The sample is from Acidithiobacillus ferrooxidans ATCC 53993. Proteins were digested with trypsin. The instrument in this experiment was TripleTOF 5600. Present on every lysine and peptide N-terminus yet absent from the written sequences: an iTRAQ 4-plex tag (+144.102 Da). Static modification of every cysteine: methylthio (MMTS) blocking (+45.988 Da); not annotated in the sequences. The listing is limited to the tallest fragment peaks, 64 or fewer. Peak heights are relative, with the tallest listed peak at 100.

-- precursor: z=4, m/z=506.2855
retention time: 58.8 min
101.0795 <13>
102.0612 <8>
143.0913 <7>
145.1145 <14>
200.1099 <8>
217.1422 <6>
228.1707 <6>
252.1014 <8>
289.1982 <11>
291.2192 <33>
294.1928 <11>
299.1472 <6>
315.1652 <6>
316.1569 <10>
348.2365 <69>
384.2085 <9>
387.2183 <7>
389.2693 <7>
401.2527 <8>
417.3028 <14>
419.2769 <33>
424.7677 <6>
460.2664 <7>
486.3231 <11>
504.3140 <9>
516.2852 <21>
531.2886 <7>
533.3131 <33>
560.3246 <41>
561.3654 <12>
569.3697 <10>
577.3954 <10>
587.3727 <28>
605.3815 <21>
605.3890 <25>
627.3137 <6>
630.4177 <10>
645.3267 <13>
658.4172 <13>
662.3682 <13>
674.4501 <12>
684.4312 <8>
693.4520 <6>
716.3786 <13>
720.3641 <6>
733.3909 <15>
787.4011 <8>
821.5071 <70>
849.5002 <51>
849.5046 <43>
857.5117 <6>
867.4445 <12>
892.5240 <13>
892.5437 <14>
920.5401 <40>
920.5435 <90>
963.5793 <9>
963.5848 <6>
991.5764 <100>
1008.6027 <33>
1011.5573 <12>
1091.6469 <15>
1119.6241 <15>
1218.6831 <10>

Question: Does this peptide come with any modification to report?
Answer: The answer is no.

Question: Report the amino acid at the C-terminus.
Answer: K, that is, lysine.

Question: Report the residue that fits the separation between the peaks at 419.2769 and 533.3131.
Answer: A difference of 114.0362 is observed; it matches asparagine (N), residue mass 114.0429.

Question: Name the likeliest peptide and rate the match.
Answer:
1. KSTPFAAQVAAENAGK (confidence 0.99)

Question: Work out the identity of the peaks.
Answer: y1 +K = 291.2192, y2 +G = 348.2365, y3 +A = 419.2769, y4 +N = 533.3131, y5 +E = 662.3682, y6 +A = 733.3909, y9(2+) +QVA = 516.2852, b1 +K = 417.3028, b3 +ST = 605.3890, b5 +PF = 849.5046, b6 +A = 920.5435, b7 +A = 991.5764, b8 +Q = 1119.6241, b8(2+) = 560.3246, y5-17 = 645.3267, y6-17 = 716.3786, y7-17 = 787.4011, b2-18 = 486.3231, b3-18 = 587.3727, b3-18(2+) = 294.1928, b4-18 = 684.4312, a3 = 577.3954, a5 = 821.5071, a6 = 892.5437, a7 = 963.5848, a8 = 1091.6469

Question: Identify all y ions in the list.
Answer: y1, y2, y3, y4, y5, y6 and y9.

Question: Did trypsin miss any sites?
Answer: Missed after K1; count 1.

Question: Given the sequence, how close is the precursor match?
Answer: The calculated m/z equals 506.2891; accordingly, the error equals -7.0 ppm.